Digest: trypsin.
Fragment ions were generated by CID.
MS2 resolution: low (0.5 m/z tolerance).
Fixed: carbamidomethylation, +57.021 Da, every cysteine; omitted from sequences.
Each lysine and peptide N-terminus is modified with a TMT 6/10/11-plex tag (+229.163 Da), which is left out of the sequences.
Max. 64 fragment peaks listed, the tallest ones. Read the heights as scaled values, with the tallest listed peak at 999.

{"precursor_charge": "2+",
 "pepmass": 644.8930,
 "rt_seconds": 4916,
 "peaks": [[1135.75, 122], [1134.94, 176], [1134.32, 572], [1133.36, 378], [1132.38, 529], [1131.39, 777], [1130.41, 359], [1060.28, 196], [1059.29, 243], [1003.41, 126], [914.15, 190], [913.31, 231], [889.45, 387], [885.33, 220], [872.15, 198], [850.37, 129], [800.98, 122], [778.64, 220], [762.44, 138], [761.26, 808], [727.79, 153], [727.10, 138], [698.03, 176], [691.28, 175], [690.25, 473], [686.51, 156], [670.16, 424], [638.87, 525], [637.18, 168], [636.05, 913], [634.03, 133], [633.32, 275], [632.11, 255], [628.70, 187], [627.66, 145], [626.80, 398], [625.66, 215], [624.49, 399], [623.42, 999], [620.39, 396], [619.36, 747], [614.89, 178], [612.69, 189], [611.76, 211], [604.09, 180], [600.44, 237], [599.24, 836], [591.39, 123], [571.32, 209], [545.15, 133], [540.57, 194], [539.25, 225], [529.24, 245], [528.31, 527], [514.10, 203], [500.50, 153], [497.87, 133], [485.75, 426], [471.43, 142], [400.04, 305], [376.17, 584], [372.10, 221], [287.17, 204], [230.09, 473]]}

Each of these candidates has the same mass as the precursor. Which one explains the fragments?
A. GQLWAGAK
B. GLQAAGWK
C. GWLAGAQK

B - GLQAAGWK.

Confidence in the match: very strong
What each peak is:
376.17 y1
619.36 y3
690.25 y4
761.26 y5
889.45 y6
287.17 b1
400.04 b2
528.31 b3
599.24 b4
670.16 b5
913.31 b7
545.15 y2-NH3
372.10 a2
636.05 precursor-H2O(2+)
529.24 b3 isotope
600.44 b4 isotope
620.39 y3 isotope
691.28 y4 isotope
762.44 y5 isotope